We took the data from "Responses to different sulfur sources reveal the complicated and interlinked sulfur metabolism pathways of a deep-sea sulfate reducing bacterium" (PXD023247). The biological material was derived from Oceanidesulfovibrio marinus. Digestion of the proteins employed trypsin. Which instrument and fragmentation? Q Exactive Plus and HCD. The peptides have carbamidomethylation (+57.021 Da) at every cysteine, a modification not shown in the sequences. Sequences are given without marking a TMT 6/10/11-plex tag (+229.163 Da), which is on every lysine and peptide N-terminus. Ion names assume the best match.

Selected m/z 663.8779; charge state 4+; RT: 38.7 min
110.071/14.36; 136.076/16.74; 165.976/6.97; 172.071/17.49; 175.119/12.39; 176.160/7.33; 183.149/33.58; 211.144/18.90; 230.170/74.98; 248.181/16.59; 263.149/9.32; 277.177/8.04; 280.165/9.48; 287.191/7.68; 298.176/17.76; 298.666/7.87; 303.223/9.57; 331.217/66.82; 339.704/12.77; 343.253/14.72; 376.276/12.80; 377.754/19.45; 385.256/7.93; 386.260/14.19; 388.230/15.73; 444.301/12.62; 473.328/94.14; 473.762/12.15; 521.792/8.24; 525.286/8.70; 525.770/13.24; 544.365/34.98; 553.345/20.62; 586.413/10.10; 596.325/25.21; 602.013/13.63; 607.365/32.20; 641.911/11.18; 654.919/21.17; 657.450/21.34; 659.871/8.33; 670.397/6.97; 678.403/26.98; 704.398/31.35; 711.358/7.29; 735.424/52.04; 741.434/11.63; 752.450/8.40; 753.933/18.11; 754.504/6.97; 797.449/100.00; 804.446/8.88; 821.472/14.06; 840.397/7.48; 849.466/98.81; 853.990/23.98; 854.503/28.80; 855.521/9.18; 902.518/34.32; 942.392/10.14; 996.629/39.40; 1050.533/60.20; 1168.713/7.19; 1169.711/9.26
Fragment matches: 175.119: y(1); 388.230: y(4); 525.286: y(5); 263.149: y(5) 2+; 596.325: y(6); 298.666: y(6) 2+; 711.358: y(7); 840.397: y(8); 1050.533: y(10); 525.770: y(10) 2+; 704.398: y(11) 2+; 753.933: y(12) 2+; 797.449: y(13) 2+; 853.990: y(14) 2+; 902.518: y(15) 2+; 602.013: y(15) 3+; 343.253: b(1); 444.301: b(2); 607.365: b(3); 678.403: b(4); 735.424: b(5); 849.466: b(6); 821.472: a(6); 172.071: int. GN; 183.149: int. PL-CO; 211.144: int. PL; 280.165: int. PLS-H2O; 298.176: int. PLS; 544.365: int. SVK; 754.504: int. PLSVK; 110.071: immonium H; 136.076: immonium Y; 230.170: cleaved tag
Top hit: LTYAGNPLSVKPLEDAHGGVR 99%
Elemental formula: C113[13C]8H196N30[15N]2O34; Theoretical neutral mass: 2651.4801 Da; Mass error: +0.9 ppm; Bonds covered: 17 of 20; Measured neutral mass: 2651.482 Da; Stretches of unproven order: P12-L13, G18-V20
Another precursor seems to contribute: TPELALPK/2 at m/z 663.93, with 376.276: y(1); 473.328: y(2); 586.413: y(3); 657.450: y(4); 670.397: b(4); 741.434: b(5); 996.629: y(7)